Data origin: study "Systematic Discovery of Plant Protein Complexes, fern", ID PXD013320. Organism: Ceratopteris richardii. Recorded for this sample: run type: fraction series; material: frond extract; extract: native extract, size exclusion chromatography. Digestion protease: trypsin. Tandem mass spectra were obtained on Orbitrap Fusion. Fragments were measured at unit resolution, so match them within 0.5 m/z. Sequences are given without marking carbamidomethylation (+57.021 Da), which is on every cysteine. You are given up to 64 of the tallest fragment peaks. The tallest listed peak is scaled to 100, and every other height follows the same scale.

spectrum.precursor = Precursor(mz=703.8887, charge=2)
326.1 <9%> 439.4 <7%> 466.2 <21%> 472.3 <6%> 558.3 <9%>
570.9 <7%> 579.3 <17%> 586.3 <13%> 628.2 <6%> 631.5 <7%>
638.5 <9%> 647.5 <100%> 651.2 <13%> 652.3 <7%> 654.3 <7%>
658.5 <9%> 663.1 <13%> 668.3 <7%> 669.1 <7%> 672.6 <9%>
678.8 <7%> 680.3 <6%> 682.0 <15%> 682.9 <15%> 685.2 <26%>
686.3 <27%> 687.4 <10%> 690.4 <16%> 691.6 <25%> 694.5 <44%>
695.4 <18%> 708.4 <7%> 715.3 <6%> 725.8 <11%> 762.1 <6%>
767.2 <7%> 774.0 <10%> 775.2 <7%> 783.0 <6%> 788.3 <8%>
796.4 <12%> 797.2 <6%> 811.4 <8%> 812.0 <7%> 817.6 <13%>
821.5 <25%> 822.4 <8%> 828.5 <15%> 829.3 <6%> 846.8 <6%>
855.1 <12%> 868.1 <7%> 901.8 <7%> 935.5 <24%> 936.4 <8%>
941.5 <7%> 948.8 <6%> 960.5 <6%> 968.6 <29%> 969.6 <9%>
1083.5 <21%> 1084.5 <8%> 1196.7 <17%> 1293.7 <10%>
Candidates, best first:
1. IPLDFLEIGSFR (0.99)
Modifications: none | Theoretical neutral mass: 1405.7606 Da | Precursor neutral mass: 1405.763 Da
Peak annotations: 466.2: y4; 579.3: y5; 708.4: y6; 821.5: y7; 968.6: y8; 1083.5: y9; 1196.7: y10; 1293.7: y11; 647.5: y11(2+); 439.4: b4; 586.3: b5; 828.5: b7; 941.5: b8; 690.4: y6-H2O; 638.5: y11-H2O(2+); 558.3: a5; 694.5: parent-H2O(2+); 822.4: y7+i; 829.3: b7+i; 969.6: y8+i; 1084.5: y9+i